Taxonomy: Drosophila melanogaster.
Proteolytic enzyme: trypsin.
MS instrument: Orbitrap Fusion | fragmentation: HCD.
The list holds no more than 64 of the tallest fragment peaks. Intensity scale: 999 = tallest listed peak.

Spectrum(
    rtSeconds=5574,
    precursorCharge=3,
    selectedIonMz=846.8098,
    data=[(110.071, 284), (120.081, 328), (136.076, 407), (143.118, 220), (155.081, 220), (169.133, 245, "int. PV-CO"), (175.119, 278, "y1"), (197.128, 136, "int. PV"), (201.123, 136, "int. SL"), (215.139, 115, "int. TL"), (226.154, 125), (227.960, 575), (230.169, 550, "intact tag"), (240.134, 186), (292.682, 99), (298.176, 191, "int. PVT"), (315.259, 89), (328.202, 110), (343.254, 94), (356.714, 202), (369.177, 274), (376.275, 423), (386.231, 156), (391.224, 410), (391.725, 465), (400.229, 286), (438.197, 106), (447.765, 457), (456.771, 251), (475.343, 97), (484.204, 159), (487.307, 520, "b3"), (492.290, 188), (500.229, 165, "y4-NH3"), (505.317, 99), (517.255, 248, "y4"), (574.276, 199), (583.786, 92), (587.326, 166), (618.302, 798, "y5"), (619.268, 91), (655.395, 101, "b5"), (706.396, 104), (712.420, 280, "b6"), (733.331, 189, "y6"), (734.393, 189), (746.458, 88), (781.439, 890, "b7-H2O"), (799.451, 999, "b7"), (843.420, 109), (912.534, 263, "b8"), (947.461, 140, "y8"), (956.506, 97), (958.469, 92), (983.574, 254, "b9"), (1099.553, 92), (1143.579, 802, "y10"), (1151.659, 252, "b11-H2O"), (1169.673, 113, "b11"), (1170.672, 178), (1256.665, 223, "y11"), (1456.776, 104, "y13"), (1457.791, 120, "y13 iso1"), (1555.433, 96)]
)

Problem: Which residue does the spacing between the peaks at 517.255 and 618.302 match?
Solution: The gap comes to 101.047. The residue that fits is threonine (T), residue mass 101.048.

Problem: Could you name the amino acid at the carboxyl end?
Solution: Arginine [R].

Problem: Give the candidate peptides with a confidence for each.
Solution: {"[+229.1629]-SGLPAGSLAVSILPVTLDTPMNR": "99%"}

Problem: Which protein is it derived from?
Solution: Dihydropteridine reductase (Dhpr, Q9VSU6), residues 161 to 183.

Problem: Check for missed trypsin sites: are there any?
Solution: It has none.

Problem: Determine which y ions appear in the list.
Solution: y1, y4, y5, y6, y8, y10, y11 and y13.

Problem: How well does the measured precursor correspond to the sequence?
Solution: Theoretical m/z = 846.8103, thus error = -0.6 ppm.